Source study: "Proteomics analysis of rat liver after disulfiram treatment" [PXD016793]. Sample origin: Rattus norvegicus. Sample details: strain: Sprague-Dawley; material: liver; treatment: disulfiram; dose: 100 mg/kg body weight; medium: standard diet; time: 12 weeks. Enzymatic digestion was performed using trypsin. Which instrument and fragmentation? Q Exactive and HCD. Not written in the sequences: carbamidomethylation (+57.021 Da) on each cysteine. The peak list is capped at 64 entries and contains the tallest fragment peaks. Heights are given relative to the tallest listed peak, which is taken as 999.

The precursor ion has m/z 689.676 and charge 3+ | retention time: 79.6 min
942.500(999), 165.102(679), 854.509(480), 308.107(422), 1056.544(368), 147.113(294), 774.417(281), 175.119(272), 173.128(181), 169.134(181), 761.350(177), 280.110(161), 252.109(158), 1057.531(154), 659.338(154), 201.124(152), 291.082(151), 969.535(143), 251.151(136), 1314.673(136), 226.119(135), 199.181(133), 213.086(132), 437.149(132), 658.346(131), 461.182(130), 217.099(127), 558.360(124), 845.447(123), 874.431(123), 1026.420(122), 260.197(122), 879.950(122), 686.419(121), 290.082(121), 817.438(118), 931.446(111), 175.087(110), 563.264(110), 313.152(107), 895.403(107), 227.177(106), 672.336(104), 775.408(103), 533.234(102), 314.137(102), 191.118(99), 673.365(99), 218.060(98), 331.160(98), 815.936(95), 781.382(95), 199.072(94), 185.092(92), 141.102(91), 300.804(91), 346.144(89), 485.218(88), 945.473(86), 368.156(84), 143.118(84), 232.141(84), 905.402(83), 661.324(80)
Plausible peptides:
1. SDKW[Oxidation]IDIHNPATNEVVGR: 90%
Molecular formula: C89H139N27O30
Intensity explained: 29%
Bonds covered: 11 of 17
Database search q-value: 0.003
Organism: Rattus norvegicus
Order taken from the database: S1-K3, I5-D6, N13-V16
Marked peaks: 942.500 -> y9, 1056.544 -> y10, 774.417 -> y7, 175.119 -> y1, 761.350 -> b6, 845.447 -> y8, 874.431 -> b7, 563.264 -> b9^2, 313.152 -> b3-H2O, 533.234 -> b4, 314.137 -> b3-NH3, 673.365 -> y6, 331.160 -> b3, 232.141 -> y2